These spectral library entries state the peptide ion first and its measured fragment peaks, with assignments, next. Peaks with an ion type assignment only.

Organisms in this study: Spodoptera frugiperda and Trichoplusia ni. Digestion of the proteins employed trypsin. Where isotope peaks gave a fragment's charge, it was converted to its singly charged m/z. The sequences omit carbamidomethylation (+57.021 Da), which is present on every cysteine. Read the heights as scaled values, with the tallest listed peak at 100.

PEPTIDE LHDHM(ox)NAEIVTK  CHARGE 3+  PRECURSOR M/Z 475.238
110.072  74 imm. H / 129.102  100 y1-H2O+ / 130.086  68 y1-NH3+ / 147.113  80 y1+ /
186.087  10 int NA / 201.087  8 int AE / 201.123  11 int VT / 215.139  7 int EI-CO /
223.155  20 a2+ / 225.098  14 int HD-CO / 230.150  27 y2-H2O+ / 243.134  8 int EI /
248.160  100 y2+ / 251.150  53 b2+ / 253.093  53 int HD / 314.170  8 int AEI /
315.130  11 int NAE / 325.639  9 b5++ / 347.229  38 y3+ / 366.177  19 b3+ /
390.151  12 int HDH / 460.313  24 y4+ / 503.236  46 b4+ / 537.187  9 int HDHM(ox) /
589.356  19 y5+ / 660.394  14 y6+ / 700.316  19 b6-CH4SO+ / 736.318  11 a6+ /
764.312  48 b6+ / 771.358  12 b7-CH4SO+ / 774.435  12 y7+ / 857.474  8 y8-CH4SO+ /
900.395  46 b8-CH4SO+ / 936.397  18 a8+ / 947.367  18 b8-NH3+ / 964.393  86 b8+ /
994.527  8 y9-CH4SO+ / 1013.478  11 b9-CH4SO+ / 1077.477  10 b9+ / 1246.619  26 y11-CH4SO+ /
1293.591  8 y11-NH3+ / 1310.612  13 y11+
Match confidence: 0.99

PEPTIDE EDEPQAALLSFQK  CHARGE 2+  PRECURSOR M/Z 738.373
120.081  50 imm. F / 129.102  37 y1-H2O+ / 130.086  23 y1-NH3+ / 147.113  36 y1+ /
173.128  8 int LS-CO / 185.128  8 int AL / 198.124  16 int PQ-CO / 199.108  24 int EP-CO /
201.123  12 int LS / 209.092  14 int EP-H2O / 217.082  16 a2+ / 226.119  100 int PQ /
227.067  49 b2-H2O+ / 227.102  32 int EP / 235.107  7 int SF / 245.077  43 b2+ /
257.161  19 y2-H2O+ / 258.144  35 y2-NH3+ / 275.172  26 y2+ / 297.156  35 int PQA /
356.108  7 b3-H2O+ / 368.193  25 int PQAA / 374.118  7 b3+ / 422.240  26 y3+ /
481.280  15 int PQAAL / 509.272  65 y4+ / 622.356  42 y5+ / 652.256  11 b6-H2O+ /
735.440  42 y6+ / 806.477  44 y7+ / 877.515  72 y8+ / 987.563  12 y9-H2O+ /
988.547  17 y9-NH3+ / 1005.575  19 y9+ / 1085.600  22 y10-NH3+ / 1102.629  75 y10+
Match confidence: 0.99

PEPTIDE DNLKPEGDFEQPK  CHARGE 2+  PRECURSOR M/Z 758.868
120.081  6 imm. F / 129.102  91 y1-H2O+ / 130.086  3 y1-NH3+ / 147.113  8 y1+ /
199.107  2 int PE-CO / 202.082  7 a2+ / 212.067  9 b2-H2O+ / 213.051  7 b2-NH3+ /
226.155  9 y2-H2O+ / 227.102  5 int PE / 230.077  100 b2+ / 240.098  3 int EQ-H2O /
242.186  14 int LK / 244.165  34 y2+ / 258.108  4 int EQ / 277.118  3 int FE /
284.123  3 int PEG / 315.166  4 a3+ / 326.133  3 b3-NH3+ / 343.161  8 b3+ /
355.196  13 y3-NH3+ / 372.224  4 y3+ / 399.150  14 int PEGD / 405.179  3 int FEQ /
449.166  3 int EGDF / 454.231  3 b4-NH3+ / 501.269  3 y4+ / 546.219  4 int PEGDF /
648.336  9 y5+ / 675.260  9 int PEGDFE / 820.382  9 y7+ / 869.397  3 b8+ /
931.413  5 y8-H2O+ / 949.429  4 y8+ / 1028.466  3 y9-H2O+ / 1029.455  6 y9-NH3+ /
1046.479  75 y9+ / 1174.572  12 y10+
Match confidence: 0.99